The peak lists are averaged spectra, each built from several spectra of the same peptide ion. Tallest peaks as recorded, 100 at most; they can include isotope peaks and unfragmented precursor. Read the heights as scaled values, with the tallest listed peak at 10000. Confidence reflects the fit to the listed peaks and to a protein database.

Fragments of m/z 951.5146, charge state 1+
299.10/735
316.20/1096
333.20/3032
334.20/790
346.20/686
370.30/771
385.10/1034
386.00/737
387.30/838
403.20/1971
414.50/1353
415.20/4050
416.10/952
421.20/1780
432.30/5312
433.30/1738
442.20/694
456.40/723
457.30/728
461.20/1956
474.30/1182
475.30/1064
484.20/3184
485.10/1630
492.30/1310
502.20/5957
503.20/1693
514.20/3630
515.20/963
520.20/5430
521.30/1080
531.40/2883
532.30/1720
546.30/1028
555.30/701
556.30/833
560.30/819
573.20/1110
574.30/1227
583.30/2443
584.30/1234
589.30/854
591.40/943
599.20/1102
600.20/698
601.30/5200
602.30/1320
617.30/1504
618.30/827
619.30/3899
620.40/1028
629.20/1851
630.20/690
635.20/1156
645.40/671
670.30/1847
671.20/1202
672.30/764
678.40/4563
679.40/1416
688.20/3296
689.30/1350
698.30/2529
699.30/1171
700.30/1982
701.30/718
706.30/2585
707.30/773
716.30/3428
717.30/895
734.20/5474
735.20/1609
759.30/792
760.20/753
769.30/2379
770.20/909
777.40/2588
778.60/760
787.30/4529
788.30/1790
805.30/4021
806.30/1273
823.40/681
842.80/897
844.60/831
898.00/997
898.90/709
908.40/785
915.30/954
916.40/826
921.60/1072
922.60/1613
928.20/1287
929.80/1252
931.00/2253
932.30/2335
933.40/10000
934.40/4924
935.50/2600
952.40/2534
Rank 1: SSVFVVDAK
Confidence in the match: 99%
Also possible: none
PTMs: none | Monoisotopic mass: 950.5073 Da | Backbone bonds with an ion: 6 of 8 | Protein match: Myosin-4 (Myh4, Q29RW1) | Residues: 36-44 | Organism: Rattus norvegicus
Identified fragments: y3 at 333.20, y4 at 432.30, y5 at 531.40, y6 at 678.40, b4 at 421.20, b5 at 520.20, b6 at 619.30, b7 at 734.20, b8 at 805.30, y4-NH3 at 415.20, y5-NH3 at 514.20, b4-H2O at 403.20, b5-H2O at 502.20, b6-H2O at 601.30, b7-H2O at 716.30, b8-H2O at 787.30, a7 at 706.30, y7 or a8 at 777.40, parent-H2O at 933.40, y4-NH3 M+1 at 416.10, y4 M+1 at 433.30, b5-H2O M+1 at 503.20, y5-NH3 M+1 at 515.20, b5 M+1 at 521.30, b6-H2O M+1 at 602.30, b6 M+1 at 620.40, y6 M+1 at 679.40, b7-H2O M+1 at 717.30, b7 M+1 at 735.20, b8-H2O M+1 at 788.30, b8 M+1 at 806.30

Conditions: The sample was sourced from Rattus norvegicus. Fragmentation mode: CID. Expect fragment mass errors of up to 0.5 m/z.